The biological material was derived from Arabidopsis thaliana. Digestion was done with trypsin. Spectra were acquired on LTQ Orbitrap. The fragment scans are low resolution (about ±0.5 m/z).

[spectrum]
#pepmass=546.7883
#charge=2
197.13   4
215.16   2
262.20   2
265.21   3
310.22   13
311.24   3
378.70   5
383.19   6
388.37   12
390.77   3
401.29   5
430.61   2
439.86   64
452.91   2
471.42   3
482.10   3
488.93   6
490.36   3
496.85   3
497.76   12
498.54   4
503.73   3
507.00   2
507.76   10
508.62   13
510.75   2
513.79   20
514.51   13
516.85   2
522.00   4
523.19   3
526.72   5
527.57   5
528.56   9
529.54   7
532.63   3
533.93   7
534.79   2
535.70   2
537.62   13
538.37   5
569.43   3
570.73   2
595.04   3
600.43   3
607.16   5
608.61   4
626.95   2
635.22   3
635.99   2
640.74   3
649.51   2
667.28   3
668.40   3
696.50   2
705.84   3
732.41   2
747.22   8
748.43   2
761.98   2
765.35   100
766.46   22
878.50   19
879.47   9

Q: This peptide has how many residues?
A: It has 10 residues.

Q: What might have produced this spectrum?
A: LTLPVT[Phospho]PGSK
Match confidence: 0.95
Other contenders: none

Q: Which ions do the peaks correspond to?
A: 197.13 b2-H2O; 215.16 b2; 310.22 b3-H2O; 388.37 y4; 439.86 y8++; 471.42 y5-H3PO4; 497.76 parent-H3PO4++; 537.62 parent-H2O++; 667.28 y7-H3PO4; 668.40 y6; 765.35 y7; 766.46 y7 isotope; 878.50 y8; 879.47 y8 isotope